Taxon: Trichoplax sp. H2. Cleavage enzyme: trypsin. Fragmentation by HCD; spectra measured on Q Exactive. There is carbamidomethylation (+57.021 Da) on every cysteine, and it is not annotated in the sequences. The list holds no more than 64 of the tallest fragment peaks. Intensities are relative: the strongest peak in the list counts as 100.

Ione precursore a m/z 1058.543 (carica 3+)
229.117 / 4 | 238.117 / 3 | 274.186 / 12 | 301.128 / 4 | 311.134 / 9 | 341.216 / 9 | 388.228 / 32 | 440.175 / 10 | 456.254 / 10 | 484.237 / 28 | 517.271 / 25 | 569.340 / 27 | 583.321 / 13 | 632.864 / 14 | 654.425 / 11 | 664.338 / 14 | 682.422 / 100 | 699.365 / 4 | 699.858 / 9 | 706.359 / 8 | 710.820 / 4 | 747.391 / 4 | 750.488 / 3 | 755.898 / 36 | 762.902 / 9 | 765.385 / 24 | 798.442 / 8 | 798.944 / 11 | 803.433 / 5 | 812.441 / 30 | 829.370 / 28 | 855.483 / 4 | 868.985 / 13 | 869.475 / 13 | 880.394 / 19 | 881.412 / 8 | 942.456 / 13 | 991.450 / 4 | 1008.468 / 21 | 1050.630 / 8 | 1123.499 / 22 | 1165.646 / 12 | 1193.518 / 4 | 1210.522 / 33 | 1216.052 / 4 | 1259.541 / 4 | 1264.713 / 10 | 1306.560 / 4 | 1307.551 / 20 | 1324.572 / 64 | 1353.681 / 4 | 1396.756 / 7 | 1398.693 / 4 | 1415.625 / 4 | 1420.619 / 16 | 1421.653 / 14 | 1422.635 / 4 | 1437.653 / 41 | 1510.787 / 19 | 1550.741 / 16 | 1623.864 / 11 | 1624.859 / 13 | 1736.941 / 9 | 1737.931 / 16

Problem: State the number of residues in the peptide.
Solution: 28 residues long.

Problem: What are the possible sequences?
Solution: AREVLLPTGLDVMDLLLNSDQDTFENVR (near certain)

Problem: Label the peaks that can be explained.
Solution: 274.186 [y2], 388.228 [y3], 517.271 [y4], 664.338 [y5], 765.385 [y6], 1008.468 [y8], 1123.499 [y9], 1210.522 [y10], 1324.572 [y11], 1437.653 [y12], 1550.741 [y13], 456.254 [b4], 569.340 [b5], 682.422 [b6], 1050.630 [b10], 1165.646 [b11], 583.321 [b11(2+)], 1264.713 [b12], 632.864 [b12(2+)], 1510.787 [b14], 755.898 [b14(2+)], 1623.864 [b15], 812.441 [b15(2+)], 1736.941 [b16], 868.985 [b16(2+)], 991.450 [y8-17], 1193.518 [y10-17], 1306.560 [y11-18], 1307.551 [y11-17], 1420.619 [y12-17], 710.820 [y12-17(2+)], 881.412 [y15-17(2+)], 803.433 [b15-18(2+)], 654.425 [a6], 229.117 [int EV], 341.216 [int LLN], 484.237 [int PTGLD], 1624.859 [b15 isotope], 1737.931 [b16 isotope]

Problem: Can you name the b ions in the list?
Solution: b4, b5, b6, b10, b11, b12, b14, b15 and b16.

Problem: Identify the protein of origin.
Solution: Fatty acid synthase (TRIADDRAFT_60668, B3S920, Trichoplax adhaerens), residues 535 to 562.

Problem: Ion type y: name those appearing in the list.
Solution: y2, y3, y4, y5, y6, y8, y9, y10, y11, y12 and y13.